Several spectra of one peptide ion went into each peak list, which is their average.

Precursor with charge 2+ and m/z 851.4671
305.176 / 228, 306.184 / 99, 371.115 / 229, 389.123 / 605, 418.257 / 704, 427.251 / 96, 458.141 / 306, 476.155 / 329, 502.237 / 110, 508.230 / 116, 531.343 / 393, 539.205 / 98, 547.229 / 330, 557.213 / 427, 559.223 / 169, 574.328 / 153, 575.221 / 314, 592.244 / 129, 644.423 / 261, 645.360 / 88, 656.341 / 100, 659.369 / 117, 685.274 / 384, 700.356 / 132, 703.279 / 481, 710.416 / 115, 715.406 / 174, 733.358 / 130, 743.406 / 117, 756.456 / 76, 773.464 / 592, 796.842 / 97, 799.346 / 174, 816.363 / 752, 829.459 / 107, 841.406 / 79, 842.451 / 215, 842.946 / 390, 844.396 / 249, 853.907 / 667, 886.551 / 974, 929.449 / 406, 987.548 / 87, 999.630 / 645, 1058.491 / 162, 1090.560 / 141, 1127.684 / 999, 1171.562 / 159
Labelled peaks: y3 = 305.176; y3 isotope = 306.184; b4-H2O = 371.115; b4 = 389.123; y4 = 418.257; b5-H2O = 458.141; b5 = 476.155; y5 = 531.343; a6 = 547.229; b6-H2O = 557.213; b6 = 575.221; y6 = 644.423; b7-H2O = 685.274; b7 = 703.279; y7 = 773.464; b8-NH3 = 799.346; b8 = 816.363; p-H2O 2+ = 842.451; p-NH3 2+ = 842.946; y8 = 886.551; b9 = 929.449; y9 = 999.630; b10 = 1058.491; y10 = 1127.684; b11 = 1171.562
Putative peptide: SGEDSVQLIELLLASK (firm)
Modified residues: none | Molecular formula: C74H128N18O27 | Share of listed intensity explained: 76% | Order not fixed by the main ion series: S1-D4, A14-K16

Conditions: Derived from Zea mays. MS/MS fragmentation: CID.